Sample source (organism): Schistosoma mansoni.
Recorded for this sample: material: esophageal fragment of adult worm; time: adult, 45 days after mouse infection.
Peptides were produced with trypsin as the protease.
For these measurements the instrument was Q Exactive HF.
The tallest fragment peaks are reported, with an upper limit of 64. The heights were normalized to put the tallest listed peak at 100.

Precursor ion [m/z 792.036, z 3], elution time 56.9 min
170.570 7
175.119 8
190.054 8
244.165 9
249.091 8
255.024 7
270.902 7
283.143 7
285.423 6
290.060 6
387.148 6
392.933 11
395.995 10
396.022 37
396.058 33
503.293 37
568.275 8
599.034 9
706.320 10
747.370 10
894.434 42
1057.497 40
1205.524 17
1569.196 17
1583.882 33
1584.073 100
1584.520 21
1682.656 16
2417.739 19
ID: ELTQSDRNEMIYFEDSGIAR 90%
Modified residues: none | Theoretical neutral mass: 2373.0907 Da | Bond coverage: 5 of 19
Assignments: 894.43 is y8, 1057.50 is y9, 503.29 is y5, 747.37 is y7, 175.12 is y1